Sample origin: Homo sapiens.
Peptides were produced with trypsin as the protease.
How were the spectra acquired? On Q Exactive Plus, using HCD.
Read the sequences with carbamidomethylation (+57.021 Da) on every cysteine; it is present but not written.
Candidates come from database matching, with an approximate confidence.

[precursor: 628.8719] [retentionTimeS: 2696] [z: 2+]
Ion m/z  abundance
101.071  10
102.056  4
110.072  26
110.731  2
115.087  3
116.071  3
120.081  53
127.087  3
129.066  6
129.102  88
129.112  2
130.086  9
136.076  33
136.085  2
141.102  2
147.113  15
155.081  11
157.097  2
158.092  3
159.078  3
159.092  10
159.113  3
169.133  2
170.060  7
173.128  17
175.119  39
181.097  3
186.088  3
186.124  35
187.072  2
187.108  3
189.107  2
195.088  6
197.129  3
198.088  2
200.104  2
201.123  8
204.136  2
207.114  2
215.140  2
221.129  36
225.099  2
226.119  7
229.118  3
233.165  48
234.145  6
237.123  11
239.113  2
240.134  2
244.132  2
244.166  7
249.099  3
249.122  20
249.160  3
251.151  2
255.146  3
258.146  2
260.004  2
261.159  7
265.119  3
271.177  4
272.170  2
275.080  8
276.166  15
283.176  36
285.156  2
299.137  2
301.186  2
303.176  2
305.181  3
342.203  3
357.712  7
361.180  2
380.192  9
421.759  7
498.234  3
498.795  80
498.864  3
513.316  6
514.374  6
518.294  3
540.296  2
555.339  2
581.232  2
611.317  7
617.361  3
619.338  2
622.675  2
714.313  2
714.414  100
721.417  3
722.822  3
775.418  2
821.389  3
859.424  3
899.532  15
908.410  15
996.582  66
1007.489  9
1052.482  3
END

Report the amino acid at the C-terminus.
Arginine, written R.

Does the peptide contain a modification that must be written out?
Negative.

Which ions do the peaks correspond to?
175.119  y1 +R
276.166  y2 +T
518.294  y4 +LE
617.361  y5 +V
714.414  y6 +P
357.712  y6^2+
421.759  y7^2+ +K
899.532  y8 +G
996.582  y9 +P
498.795  y9^2+
555.339  y10^2+ +I
261.159  b2 +FI
272.170  b5^2+ +PGK
158.092  y1-17
233.165  a2
127.087  internal-PG-28
155.081  internal-PG
169.133  internal-PV-28
186.124  internal-GK
197.129  internal-PV
283.176  internal-PGK
342.203  internal-VLE
102.056  imm E
120.081  imm F
129.112  imm R

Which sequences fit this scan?
  FIPGKPVLETR	almost certain

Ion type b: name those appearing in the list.
b2 and b5.

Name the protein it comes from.
NFU1 iron-sulfur cluster scaffold homolog, mitochondrial (NFU1, Q9UMS0), residues 74 to 84.

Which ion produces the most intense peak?
For m/z 714.414, the assignment is y6: the last 6 residues (PVLETR), charge 1+.